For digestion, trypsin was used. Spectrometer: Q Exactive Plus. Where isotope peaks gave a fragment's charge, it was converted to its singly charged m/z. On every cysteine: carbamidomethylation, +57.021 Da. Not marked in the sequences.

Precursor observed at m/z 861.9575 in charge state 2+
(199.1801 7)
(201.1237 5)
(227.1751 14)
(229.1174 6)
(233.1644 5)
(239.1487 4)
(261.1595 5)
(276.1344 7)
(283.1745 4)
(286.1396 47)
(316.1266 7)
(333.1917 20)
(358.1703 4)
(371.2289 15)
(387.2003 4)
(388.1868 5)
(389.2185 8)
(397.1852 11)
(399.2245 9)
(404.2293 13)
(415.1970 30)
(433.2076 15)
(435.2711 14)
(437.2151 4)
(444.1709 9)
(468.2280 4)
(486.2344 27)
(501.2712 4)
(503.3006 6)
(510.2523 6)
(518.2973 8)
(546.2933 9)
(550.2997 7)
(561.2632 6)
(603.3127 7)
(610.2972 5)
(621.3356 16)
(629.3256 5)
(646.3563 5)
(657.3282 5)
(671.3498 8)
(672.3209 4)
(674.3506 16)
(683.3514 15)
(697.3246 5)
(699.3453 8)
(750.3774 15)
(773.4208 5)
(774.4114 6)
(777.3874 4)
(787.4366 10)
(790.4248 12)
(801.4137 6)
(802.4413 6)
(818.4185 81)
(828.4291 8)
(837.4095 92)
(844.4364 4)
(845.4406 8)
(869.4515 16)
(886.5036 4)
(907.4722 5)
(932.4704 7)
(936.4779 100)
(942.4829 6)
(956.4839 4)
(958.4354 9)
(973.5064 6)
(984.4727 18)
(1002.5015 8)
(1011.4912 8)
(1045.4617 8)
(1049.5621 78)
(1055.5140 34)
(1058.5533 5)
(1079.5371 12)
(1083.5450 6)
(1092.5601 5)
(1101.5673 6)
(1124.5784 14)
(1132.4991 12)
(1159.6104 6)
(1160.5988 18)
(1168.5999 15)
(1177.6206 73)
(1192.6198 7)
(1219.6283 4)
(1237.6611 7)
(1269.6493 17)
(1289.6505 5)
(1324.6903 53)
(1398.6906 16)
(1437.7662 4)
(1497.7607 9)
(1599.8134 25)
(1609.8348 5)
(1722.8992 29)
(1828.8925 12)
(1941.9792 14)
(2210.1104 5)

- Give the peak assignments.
  y3 +FIR (435.2711), y4 +D (550.2997), y5 +A (621.3356), y6 +E (750.3774), y7 +S (837.4095), y8 +V (936.4779), y9 +L (1049.5621), y10 +Q (1177.6206), y11 +F (1324.6903), y12 +L (1437.7662), y14 +GD (1609.8348), b3 +IGD (286.1396), b4 +L (399.2245), b5 +F (546.2933), b6 +Q (674.3506), b7 +L (787.4366), b8 +V (886.5036), y10-H2O (1159.6104), y10-NH3 (1160.5988), b6-NH3 (657.3282), a4 (371.2289), a5 (518.2973), a6 (646.3563), p (1722.8992), internal DL-CO (201.1237), internal DL (229.1174), internal LF-CO (233.1644), internal LF (261.1595), internal FQ (276.1344), internal LFQ (389.2185), internal GDLF (433.2076)

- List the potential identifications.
  IGDLFQLVSEADFIR [0.99]

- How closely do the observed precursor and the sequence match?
  Against the calculated m/z of 861.9567, the error is +0.9 ppm.

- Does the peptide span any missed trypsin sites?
  No missed sites.

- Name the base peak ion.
  The signal at m/z 936.4779 corresponds to y8, namely the last 8 residues (VSEADFIR), charge 1+.

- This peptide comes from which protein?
  endopeptidase La (ALP65_100015, A0A3M5E3B1), residues 508 to 522; the same sequence is also encoded elsewhere (other genes: 6).